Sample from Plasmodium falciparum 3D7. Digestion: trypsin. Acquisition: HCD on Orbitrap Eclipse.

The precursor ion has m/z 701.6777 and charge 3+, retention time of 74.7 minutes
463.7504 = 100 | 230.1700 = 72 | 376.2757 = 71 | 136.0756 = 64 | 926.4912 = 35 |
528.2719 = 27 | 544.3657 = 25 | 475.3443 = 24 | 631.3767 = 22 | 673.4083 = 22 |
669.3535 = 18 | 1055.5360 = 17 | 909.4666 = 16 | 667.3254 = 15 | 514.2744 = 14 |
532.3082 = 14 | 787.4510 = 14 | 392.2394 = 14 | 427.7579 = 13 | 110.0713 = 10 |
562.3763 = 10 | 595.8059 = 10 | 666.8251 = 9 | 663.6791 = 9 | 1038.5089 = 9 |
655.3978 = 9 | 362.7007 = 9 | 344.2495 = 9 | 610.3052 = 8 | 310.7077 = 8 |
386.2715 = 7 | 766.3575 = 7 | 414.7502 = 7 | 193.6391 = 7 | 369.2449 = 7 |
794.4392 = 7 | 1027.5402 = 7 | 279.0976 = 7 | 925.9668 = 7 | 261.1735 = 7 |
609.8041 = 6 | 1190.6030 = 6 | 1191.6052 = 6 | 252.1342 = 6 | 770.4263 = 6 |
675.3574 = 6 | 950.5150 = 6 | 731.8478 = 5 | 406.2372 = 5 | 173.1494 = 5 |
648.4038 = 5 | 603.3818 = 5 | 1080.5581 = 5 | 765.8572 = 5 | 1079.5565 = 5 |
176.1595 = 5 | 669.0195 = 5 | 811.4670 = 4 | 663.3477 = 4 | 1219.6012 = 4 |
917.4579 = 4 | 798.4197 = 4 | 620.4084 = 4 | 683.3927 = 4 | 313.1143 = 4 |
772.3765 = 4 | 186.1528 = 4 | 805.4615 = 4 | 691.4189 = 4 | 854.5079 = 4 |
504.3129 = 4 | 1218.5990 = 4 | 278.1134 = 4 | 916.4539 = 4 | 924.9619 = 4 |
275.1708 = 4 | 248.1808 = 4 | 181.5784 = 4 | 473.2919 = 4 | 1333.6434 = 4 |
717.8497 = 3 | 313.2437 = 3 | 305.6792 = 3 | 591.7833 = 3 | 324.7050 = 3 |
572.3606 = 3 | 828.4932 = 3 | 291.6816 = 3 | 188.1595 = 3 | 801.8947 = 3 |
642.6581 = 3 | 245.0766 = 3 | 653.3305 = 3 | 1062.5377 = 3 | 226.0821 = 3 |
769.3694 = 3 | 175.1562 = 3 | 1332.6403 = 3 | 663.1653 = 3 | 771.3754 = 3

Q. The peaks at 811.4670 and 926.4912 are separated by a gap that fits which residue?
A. The residue mass of aspartate (D) is 115.0269, which matches the gap of 115.0242.

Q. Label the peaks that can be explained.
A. y1 376.2757 | y2 475.3443 | b1 386.2715 | b1²⁺ 193.6391 | b2²⁺ 275.1708 | b3 648.4038 | b3²⁺ 324.7050 | b4 811.4670 | b4²⁺ 406.2372 | b5 926.4912 | b5²⁺ 463.7504 | b6 1055.5360 | b6²⁺ 528.2719 | b7 1218.5990 | b7²⁺ 609.8041 | b8 1332.6403 | b8²⁺ 666.8251 | y3-H3PO4 544.3657 | y4-H3PO4 673.4083 | y5-H3PO4 787.4510 | y6-H3PO4 950.5150 | y7-H3PO4 1079.5565 | b2-NH3 532.3082 | b3-NH3 631.3767 | b4-NH3 794.4392 | b5-NH3 909.4666 | b6-NH3 1038.5089 | b10-H3PO4²⁺ 765.8572 | a3 620.4084 | a6 1027.5402 | a7 1190.6030 | p-H3PO4³⁺ 669.0195 | int(DE) 245.0766 | int(YN) 278.1134 | int(YD) 279.0976 | immonium Y 136.0756 | intact tag 230.1700 | b7²⁺ iso1 610.3052 | b8²⁺ iso1 667.3254 | b10-H3PO4²⁺ iso1 766.3575 | y7-H3PO4 iso1 1080.5581 | a7 iso1 1191.6052 | b7 iso1 1219.6012 | b8 iso1 1333.6434

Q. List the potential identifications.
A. [TMT6plex]-RYVYDEYNES[Phospho]VK[TMT6plex]
P(correct): 0.99

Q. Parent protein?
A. histidinol-phosphate transaminase (PF3D7_0405700, Q8I1X1), residues 1183 to 1194.

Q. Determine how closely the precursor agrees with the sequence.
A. The calculated value is m/z 701.6782, and the resulting error is -0.7 ppm.

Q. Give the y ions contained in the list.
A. y1 and y2.

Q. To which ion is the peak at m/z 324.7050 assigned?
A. The identity of the m/z 324.7050 peak is b3²⁺: the first 3 residues (RYV), charge 2+.